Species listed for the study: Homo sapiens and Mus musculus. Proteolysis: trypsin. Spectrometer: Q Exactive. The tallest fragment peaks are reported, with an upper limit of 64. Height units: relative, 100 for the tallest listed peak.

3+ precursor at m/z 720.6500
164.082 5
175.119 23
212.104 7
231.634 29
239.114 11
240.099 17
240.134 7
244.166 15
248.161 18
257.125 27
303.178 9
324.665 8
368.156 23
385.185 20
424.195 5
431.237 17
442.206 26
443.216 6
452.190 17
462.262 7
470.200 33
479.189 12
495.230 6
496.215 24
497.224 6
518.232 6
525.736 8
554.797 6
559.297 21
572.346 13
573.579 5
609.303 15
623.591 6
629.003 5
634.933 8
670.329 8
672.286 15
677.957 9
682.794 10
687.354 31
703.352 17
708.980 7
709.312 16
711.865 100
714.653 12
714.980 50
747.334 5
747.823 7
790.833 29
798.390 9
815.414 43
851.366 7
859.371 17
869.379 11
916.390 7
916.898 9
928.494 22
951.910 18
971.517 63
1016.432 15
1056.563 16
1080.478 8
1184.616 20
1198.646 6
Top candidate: KEANHSEGQEGSEEADMRR
Conf.: 0.99
Could also be: none in contention
Modified residues: none
Error: -0.7 ppm
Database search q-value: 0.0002
Organism: Homo sapiens
Order not fixed by the main ion series: S6-E7, G8-E10, S12-E14, A15-D16, M17-R18
Peak labels: 714.980 [p-NH3³⁺], 790.833 [y(14)²⁺], 231.634 [y(3)²⁺], 175.119 [y(1)], 951.910 [y(17)²⁺], 452.190 [internal-EANH], 859.371 [y(15)²⁺], 1016.432 [y(18)²⁺], 714.653 [p-H2O³⁺], 682.794 [y(12)²⁺], 677.957 [y(18)³⁺], 916.898 [y(16)²⁺ isotope], 324.665 [y(5)²⁺], 1080.478 [p²⁺], 525.736 [y(9)²⁺], 916.390 [y(16)²⁺], 240.134 [b(2)-H2O], 462.262 [y(3)], 497.224 [y(8)²⁺], 443.216 [b(4)]
Likely interfering peptide: QQQQLQQQQQR, 2+, precursor 720.87. Ions: 257.125 [b(2)], 303.178 [y(2)], 385.185 [b(3)], 431.237 [y(3)], 559.297 [y(4)], 687.354 [y(5)], 815.414 [y(6)], 928.494 [y(7)], 1056.563 [y(8)], 1184.616 [y(9)]